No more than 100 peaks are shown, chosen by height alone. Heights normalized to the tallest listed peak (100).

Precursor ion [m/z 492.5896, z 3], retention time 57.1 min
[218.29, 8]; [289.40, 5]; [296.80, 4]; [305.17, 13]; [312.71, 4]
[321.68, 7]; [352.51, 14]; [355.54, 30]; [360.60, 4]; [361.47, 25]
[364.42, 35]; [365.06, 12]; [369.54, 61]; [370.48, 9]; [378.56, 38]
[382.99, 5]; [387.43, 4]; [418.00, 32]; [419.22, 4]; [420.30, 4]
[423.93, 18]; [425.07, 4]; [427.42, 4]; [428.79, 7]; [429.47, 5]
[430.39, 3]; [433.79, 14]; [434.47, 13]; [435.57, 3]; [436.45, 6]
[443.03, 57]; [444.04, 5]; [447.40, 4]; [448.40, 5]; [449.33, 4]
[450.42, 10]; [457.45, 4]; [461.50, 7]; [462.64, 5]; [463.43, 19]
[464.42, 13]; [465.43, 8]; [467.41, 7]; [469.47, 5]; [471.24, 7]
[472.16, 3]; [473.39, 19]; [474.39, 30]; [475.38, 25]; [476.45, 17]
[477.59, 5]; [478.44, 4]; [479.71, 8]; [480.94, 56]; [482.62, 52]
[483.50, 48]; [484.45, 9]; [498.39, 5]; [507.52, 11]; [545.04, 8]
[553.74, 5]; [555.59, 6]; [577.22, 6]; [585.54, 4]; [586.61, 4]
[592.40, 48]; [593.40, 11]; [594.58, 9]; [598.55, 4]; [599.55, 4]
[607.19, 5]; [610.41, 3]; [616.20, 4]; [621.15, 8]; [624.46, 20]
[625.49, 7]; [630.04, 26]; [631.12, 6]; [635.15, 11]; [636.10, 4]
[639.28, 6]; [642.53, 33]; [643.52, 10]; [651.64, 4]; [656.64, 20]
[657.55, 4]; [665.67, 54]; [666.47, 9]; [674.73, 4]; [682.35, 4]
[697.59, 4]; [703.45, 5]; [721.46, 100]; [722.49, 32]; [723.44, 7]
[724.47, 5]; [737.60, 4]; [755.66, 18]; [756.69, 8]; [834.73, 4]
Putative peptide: KQLGAGSIEEC[Propionamide]AAK (confidence 75%); or none of these (confidence 25%)
Precursor neutral mass: 1474.747 Da
Ions assigned:
218.29 y2
289.40 y3
463.43 y4
592.40 y5
721.46 y6
361.47 y6(2+)
418.00 y7(2+)
427.42 b4
642.53 b7
755.66 b8
378.56 b8(2+)
443.03 b9(2+)
507.52 b10(2+)
630.04 b12(2+)
665.67 b13(2+)
703.45 y6-H2O
624.46 b7-H2O
369.54 b8-H2O(2+)
656.64 b13-H2O(2+)
593.40 y5 M+1
643.52 b7 M+1
722.49 y6 M+1
756.69 b8 M+1

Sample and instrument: The sample was sourced from Homo sapiens. Sample details: material: carotid atherosclerotic plaque tissue; clinical group: carotid atherosclerosis; method: SDS-PAGE in-gel tryptic digest, label-free LC-MS/MS; fraction: gel band 5. The peptides come from proteins digested with trypsin. Tandem mass spectra were obtained by CID. The fragment scans are low resolution (about ±0.5 m/z).